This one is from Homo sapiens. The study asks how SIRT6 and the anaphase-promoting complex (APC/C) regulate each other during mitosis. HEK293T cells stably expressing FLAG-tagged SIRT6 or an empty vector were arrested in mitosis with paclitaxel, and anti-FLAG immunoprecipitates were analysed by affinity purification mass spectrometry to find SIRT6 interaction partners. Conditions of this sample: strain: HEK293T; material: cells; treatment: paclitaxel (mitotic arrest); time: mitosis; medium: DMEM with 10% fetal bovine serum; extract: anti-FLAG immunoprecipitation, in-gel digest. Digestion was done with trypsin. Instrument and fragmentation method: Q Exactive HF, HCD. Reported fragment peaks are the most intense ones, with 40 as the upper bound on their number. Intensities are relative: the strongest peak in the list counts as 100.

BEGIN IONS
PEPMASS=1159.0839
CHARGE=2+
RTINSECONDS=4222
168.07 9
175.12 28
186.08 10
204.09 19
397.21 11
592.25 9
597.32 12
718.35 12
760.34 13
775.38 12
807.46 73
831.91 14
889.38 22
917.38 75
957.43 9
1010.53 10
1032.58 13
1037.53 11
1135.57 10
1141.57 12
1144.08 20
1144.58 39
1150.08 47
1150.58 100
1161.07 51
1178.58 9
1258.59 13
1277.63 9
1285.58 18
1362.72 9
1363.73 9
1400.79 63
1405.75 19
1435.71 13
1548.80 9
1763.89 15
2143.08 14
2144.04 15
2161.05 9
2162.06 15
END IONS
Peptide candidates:
- GGFSFGNVEPASLPSASVFVLGR + a sodium ion in place of a proton (+21.982 Da) (site open) | 30%
Assigned peaks: 175.12 is y1 | 1032.58 is y10 | 1400.79 is y14 | 917.38 is b9 | 1285.58 is b13 | 889.38 is a9 | 1150.08 is p-H2O++ | 1150.58 is p-NH3++